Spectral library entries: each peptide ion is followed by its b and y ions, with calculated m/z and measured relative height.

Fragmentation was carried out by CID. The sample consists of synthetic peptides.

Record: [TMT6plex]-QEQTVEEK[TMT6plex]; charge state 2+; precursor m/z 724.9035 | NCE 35
358.229	275	b1
376.276	416	y1
487.271	670	b2
505.318	557	y2
546.293	7	y7^2
615.330	329	b3
634.361	469	y3
716.378	999	b4
733.429	174	y4
815.446	275	b5
834.477	402	y5
944.489	557	b6
962.536	335	y6
1073.531	342	b7
1091.578	590	y7

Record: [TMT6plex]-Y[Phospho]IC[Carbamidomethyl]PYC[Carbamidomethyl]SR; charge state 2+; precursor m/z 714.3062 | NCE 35
262.151	60	y2
422.182	180	y3
473.200	350	b1
478.210	10	y7^2
585.245	80	y4
586.284	260	b2
682.298	999	y5
746.315	619	b3
842.328	370	y6
843.367	150	b4
955.412	370	y7
1006.431	440	b5
1166.461	130	b6
1253.493	130	b7

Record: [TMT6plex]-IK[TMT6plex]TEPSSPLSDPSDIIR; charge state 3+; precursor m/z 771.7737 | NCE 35
343.254	10	b1
350.703	10	y6^2
401.287	80	y3
451.733	40	y8^2
465.805	180	b4^2
514.331	10	b5^2
556.801	20	y10^2
557.847	60	b6^2
601.363	110	b7^2
649.890	10	b8^2
692.359	40	y13^2
700.399	629	y6
706.432	80	b9^2
749.948	150	b10^2
756.881	10	y14^2
801.560	10	b3
807.461	999	b11^2
815.426	20	y7
855.988	10	b12^2
902.458	40	y8
930.602	70	b4
957.017	100	b14^2
986.033	20	y16^2
1013.559	20	b15^2
1015.542	20	y9
1070.101	30	b16^2
1112.595	60	y10
1114.687	20	b6
1199.627	10	y11
1201.719	30	b7
1383.711	70	y13

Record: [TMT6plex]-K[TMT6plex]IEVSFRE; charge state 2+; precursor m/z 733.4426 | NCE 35
304.162	20	y2
451.230	70	y3
464.815	100	b4^2
508.331	210	b5^2
538.262	90	y4
581.865	130	b6^2
587.428	250	b1
637.330	629	y5
659.916	999	b7^2
700.512	260	b2
766.373	90	y6
829.555	569	b3
879.457	210	y7
928.623	100	b4
1015.655	70	b5
1162.724	50	b6

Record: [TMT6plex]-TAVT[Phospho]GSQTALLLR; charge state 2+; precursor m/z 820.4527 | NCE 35
288.203	10	y2
331.218	70	b1
343.732	50	y6^2
401.287	50	y3
402.255	100	b2
501.323	150	b3
514.371	70	y4
585.408	210	y5
619.829	30	y11^2
655.347	30	y12^2
682.337	20	b4
686.456	80	y6
739.359	50	b5
814.515	30	y7
901.547	50	y8
954.450	30	b7
958.568	999	y9
1055.497	10	b8
1126.534	10	b9
1139.582	40	y10
1238.650	50	y11
1239.618	60	b10
1309.688	40	y12
1352.702	20	b11
1465.786	50	b12

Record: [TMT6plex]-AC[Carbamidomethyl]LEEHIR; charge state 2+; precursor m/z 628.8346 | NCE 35
277.656	10	y4^2
288.203	90	y2
301.207	200	b1
342.177	30	y5^2
398.719	20	y6^2
425.262	769	y3
461.238	220	b2
478.735	60	y7^2
485.237	929	b6^2
541.779	330	b7^2
554.305	719	y4
574.322	200	b3
683.347	110	y5
703.365	729	b4
796.431	130	y6
832.407	999	b5
956.462	280	y7
969.466	400	b6
1082.550	390	b7